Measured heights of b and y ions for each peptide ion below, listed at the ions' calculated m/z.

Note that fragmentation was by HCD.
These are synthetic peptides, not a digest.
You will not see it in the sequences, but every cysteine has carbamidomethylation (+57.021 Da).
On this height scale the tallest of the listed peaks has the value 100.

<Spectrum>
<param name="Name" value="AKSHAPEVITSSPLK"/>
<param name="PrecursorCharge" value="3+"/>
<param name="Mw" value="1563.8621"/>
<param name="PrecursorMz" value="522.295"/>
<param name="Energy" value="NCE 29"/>
<ms2>
  <peak mz="147.113" intensity="6" annotation="y1"/>
  <peak mz="200.139" intensity="2" annotation="b2"/>
  <peak mz="248.137" intensity="1" annotation="b5(2+)"/>
  <peak mz="260.197" intensity="2" annotation="y2"/>
  <peak mz="296.664" intensity="1" annotation="b6(2+)"/>
  <peak mz="316.684" intensity="5" annotation="y6(2+)"/>
  <peak mz="357.250" intensity="17" annotation="y3"/>
  <peak mz="361.185" intensity="20" annotation="b7(2+)"/>
  <peak mz="373.226" intensity="4" annotation="y7(2+)"/>
  <peak mz="410.719" intensity="52" annotation="b8(2+)"/>
  <peak mz="424.230" intensity="5" annotation="b4"/>
  <peak mz="444.282" intensity="10" annotation="y4"/>
  <peak mz="467.261" intensity="20" annotation="b9(2+)"/>
  <peak mz="495.267" intensity="13" annotation="b5"/>
  <peak mz="517.785" intensity="5" annotation="b10(2+)"/>
  <peak mz="531.314" intensity="28" annotation="y5"/>
  <peak mz="535.808" intensity="11" annotation="y10(2+)"/>
  <peak mz="571.327" intensity="2" annotation="y11(2+)"/>
  <peak mz="604.817" intensity="2" annotation="b12(2+)"/>
  <peak mz="632.361" intensity="100" annotation="y6"/>
  <peak mz="683.372" intensity="6" annotation="y13(2+)"/>
  <peak mz="721.363" intensity="18" annotation="b7"/>
  <peak mz="745.445" intensity="43" annotation="y7"/>
  <peak mz="820.431" intensity="41" annotation="b8"/>
  <peak mz="844.514" intensity="10" annotation="y8"/>
  <peak mz="933.515" intensity="5" annotation="b9"/>
  <peak mz="973.556" intensity="3" annotation="y9"/>
  <peak mz="1070.609" intensity="4" annotation="y10"/>
  <peak mz="1141.646" intensity="1" annotation="y11"/>
</ms2>
</Spectrum>

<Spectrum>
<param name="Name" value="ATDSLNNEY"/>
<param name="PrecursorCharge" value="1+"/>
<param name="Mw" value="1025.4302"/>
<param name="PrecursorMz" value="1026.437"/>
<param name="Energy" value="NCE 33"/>
<ms2>
  <peak mz="173.092" intensity="41" annotation="b2"/>
  <peak mz="182.081" intensity="8" annotation="y1"/>
  <peak mz="288.119" intensity="31" annotation="b3"/>
  <peak mz="311.124" intensity="7" annotation="y2"/>
  <peak mz="375.151" intensity="100" annotation="b4"/>
  <peak mz="488.235" intensity="25" annotation="b5"/>
  <peak mz="602.278" intensity="25" annotation="b6"/>
  <peak mz="716.321" intensity="13" annotation="b7"/>
  <peak mz="845.364" intensity="16" annotation="b8"/>
</ms2>
</Spectrum>

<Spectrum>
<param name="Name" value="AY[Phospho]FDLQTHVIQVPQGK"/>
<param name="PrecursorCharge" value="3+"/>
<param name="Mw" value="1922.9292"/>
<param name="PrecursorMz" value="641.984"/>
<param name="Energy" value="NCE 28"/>
<ms2>
  <peak mz="147.113" intensity="3" annotation="y1"/>
  <peak mz="204.134" intensity="11" annotation="y2"/>
  <peak mz="315.074" intensity="68" annotation="b2"/>
  <peak mz="332.193" intensity="3" annotation="y3"/>
  <peak mz="429.246" intensity="57" annotation="y4"/>
  <peak mz="462.142" intensity="6" annotation="b3"/>
  <peak mz="503.296" intensity="7" annotation="y9(2+)"/>
  <peak mz="528.314" intensity="10" annotation="y5"/>
  <peak mz="528.713" intensity="14" annotation="b8(2+)"/>
  <peak mz="553.819" intensity="9" annotation="y10(2+)"/>
  <peak mz="577.169" intensity="11" annotation="b4"/>
  <peak mz="578.247" intensity="8" annotation="b9(2+)"/>
  <peak mz="617.849" intensity="9" annotation="y11(2+)"/>
  <peak mz="634.789" intensity="1" annotation="b10(2+)"/>
  <peak mz="656.373" intensity="10" annotation="y6"/>
  <peak mz="674.391" intensity="24" annotation="y12(2+)"/>
  <peak mz="690.253" intensity="3" annotation="b5"/>
  <peak mz="698.818" intensity="6" annotation="b11(2+)"/>
  <peak mz="731.904" intensity="34" annotation="y13(2+)"/>
  <peak mz="769.457" intensity="22" annotation="y7"/>
  <peak mz="805.438" intensity="100" annotation="y14(2+)"/>
  <peak mz="818.312" intensity="1" annotation="b6"/>
  <peak mz="868.525" intensity="13" annotation="y8"/>
  <peak mz="919.360" intensity="2" annotation="b7"/>
  <peak mz="926.953" intensity="24" annotation="y15(2+)"/>
  <peak mz="1005.584" intensity="7" annotation="y9"/>
  <peak mz="1056.419" intensity="2" annotation="b8"/>
  <peak mz="1106.632" intensity="5" annotation="y10"/>
  <peak mz="1155.487" intensity="3" annotation="b9"/>
  <peak mz="1268.571" intensity="3" annotation="b10"/>
  <peak mz="1396.630" intensity="3" annotation="b11"/>
  <peak mz="1495.698" intensity="1" annotation="b12"/>
</ms2>
</Spectrum>

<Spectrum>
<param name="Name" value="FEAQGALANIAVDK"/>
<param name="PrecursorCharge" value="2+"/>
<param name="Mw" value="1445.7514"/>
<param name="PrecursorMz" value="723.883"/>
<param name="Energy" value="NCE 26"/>
<ms2>
  <peak mz="147.113" intensity="5" annotation="y1"/>
  <peak mz="262.140" intensity="26" annotation="y2"/>
  <peak mz="277.118" intensity="100" annotation="b2"/>
  <peak mz="348.155" intensity="39" annotation="b3"/>
  <peak mz="361.208" intensity="14" annotation="y3"/>
  <peak mz="432.245" intensity="22" annotation="y4"/>
  <peak mz="476.214" intensity="20" annotation="b4"/>
  <peak mz="533.235" intensity="5" annotation="b5"/>
  <peak mz="545.329" intensity="5" annotation="y5"/>
  <peak mz="550.309" intensity="10" annotation="y11(2+)"/>
  <peak mz="585.828" intensity="19" annotation="y12(2+)"/>
  <peak mz="604.273" intensity="7" annotation="b6"/>
  <peak mz="650.349" intensity="2" annotation="y13(2+)"/>
  <peak mz="659.372" intensity="13" annotation="y6"/>
  <peak mz="717.357" intensity="5" annotation="b7"/>
  <peak mz="730.409" intensity="29" annotation="y7"/>
  <peak mz="788.394" intensity="2" annotation="b8"/>
  <peak mz="843.493" intensity="26" annotation="y8"/>
  <peak mz="902.437" intensity="1" annotation="b9"/>
  <peak mz="914.531" intensity="12" annotation="y9"/>
  <peak mz="971.552" intensity="54" annotation="y10"/>
  <peak mz="1015.521" intensity="2" annotation="b10"/>
  <peak mz="1086.558" intensity="1" annotation="b11"/>
  <peak mz="1099.611" intensity="12" annotation="y11"/>
  <peak mz="1170.648" intensity="20" annotation="y12"/>
  <peak mz="1185.626" intensity="1" annotation="b12"/>
</ms2>
</Spectrum>